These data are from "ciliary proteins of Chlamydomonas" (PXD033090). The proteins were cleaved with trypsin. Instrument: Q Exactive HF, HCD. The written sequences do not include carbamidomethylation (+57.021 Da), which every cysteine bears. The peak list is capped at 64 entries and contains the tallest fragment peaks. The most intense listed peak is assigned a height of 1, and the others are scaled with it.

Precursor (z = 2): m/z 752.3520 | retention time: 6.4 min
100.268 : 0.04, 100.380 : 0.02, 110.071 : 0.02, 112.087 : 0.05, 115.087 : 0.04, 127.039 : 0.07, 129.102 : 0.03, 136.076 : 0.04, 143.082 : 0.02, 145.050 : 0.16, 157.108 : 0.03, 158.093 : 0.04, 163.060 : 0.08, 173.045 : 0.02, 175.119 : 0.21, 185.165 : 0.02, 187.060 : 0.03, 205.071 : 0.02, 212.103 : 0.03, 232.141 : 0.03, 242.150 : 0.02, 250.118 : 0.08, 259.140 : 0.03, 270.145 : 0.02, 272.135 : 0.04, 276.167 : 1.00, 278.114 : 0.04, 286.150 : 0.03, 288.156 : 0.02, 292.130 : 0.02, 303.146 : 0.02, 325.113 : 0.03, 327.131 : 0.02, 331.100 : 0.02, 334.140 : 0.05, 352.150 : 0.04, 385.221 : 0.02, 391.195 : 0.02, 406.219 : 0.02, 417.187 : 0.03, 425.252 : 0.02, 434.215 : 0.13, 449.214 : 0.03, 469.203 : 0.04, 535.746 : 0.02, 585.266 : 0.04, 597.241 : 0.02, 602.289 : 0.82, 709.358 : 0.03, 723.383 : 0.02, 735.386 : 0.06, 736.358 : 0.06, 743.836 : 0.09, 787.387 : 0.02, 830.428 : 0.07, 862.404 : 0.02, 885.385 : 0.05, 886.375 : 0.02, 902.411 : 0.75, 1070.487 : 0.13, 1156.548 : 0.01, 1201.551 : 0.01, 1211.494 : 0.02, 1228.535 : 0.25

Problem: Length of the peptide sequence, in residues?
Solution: It contains 13 residues.

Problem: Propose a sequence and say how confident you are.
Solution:
1. NYRPAANDPNDTR [99%]

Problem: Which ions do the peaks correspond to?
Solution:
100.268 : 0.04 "?", 100.380 : 0.02 "?", 110.071 : 0.02 "?", 112.087 : 0.05 "immonium R-NH3", 115.087 : 0.04 "internal AA-CO", 127.039 : 0.07 "?", 129.102 : 0.03 "?", 136.076 : 0.04 "immonium Y", 143.082 : 0.02 "internal AA", 145.050 : 0.16 "?", 157.108 : 0.03 "y1-H2O", 158.093 : 0.04 "y1-NH3", 163.060 : 0.08 "?", 173.045 : 0.02 "?", 175.119 : 0.21 "y1", 185.165 : 0.02 "?", 187.060 : 0.03 "?", 205.071 : 0.02 "?", 212.103 : 0.03 "internal PN", 232.141 : 0.03 "?", 242.150 : 0.02 "?", 250.118 : 0.08 "a2", 259.140 : 0.03 "y2-NH3", 270.145 : 0.02 "?", 272.135 : 0.04 "?", 276.167 : 1.00 "y2", 278.114 : 0.04 "b2", 286.150 : 0.03 "?", 288.156 : 0.02 "?", 292.130 : 0.02 "?", 303.146 : 0.02 "?", 325.113 : 0.03 "?", 327.131 : 0.02 "internal NDP", 331.100 : 0.02 "?", 334.140 : 0.05 "?", 352.150 : 0.04 "?", 385.221 : 0.02 "?", 391.195 : 0.02 "y3", 406.219 : 0.02 "a3", 417.187 : 0.03 "b3-NH3", 425.252 : 0.02 "?", 434.215 : 0.13 "b3", 449.214 : 0.03 "?", 469.203 : 0.04 "internal PAAND", 535.746 : 0.02 "y10++", 585.266 : 0.04 "y5-NH3", 597.241 : 0.02 "?", 602.289 : 0.82 "y5", 709.358 : 0.03 "?", 723.383 : 0.02 "?", 735.386 : 0.06 "?", 736.358 : 0.06 "?", 743.836 : 0.09 "precursor-NH3++", 787.387 : 0.02 "b7", 830.428 : 0.07 "?", 862.404 : 0.02 "?", 885.385 : 0.05 "b8-NH3", 886.375 : 0.02 "?", 902.411 : 0.75 "b8", 1070.487 : 0.13 "y10", 1156.548 : 0.01 "?", 1201.551 : 0.01 "?", 1211.494 : 0.02 "?", 1228.535 : 0.25 "b11"

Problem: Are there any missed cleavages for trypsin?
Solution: The peptide contains none.

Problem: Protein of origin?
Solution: Cilia- and flagella-associated protein 91 (CFAP91, A8IH47), residues 72 to 84; number of other genes with the same peptide: 1.

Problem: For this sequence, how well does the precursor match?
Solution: The theoretical m/z is 752.3504, which gives an error of +2.1 ppm.